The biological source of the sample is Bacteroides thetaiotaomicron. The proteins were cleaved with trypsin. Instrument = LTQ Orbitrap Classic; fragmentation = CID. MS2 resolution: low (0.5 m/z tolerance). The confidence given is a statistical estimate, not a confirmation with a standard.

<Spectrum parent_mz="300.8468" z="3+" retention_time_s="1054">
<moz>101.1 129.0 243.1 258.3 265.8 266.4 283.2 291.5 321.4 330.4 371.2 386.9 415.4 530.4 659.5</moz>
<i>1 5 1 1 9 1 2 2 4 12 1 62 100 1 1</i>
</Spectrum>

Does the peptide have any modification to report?
None to report.

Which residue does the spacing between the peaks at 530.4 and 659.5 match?
Observed 129.1, residue mass 129.0, matched to glutamate (E).

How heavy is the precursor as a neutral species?
899.519 Da [(m/z − 1.00728) × 3].

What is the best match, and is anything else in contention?
AGIEINRK - 0.99

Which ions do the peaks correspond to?
530.4 (y4), 265.8 (y4++), 659.5 (y5 +E), 330.4 (y5++), 386.9 (y6++ +I), 415.4 (y7++ +G), 129.0 (b2 +AG), 371.2 (b4 +IE), 321.4 (y5-H2O++)

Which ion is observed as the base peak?
The ion y7++ accounts for m/z 415.4: the last 7 residues (GIEINRK), charge 2+.

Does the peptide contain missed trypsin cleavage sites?
1 skipped, after R7.

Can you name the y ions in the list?
y4, y5, y6 and y7.

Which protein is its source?
Large ribosomal subunit protein bL20 (rplT, Q8AAN9), residues 86 to 93.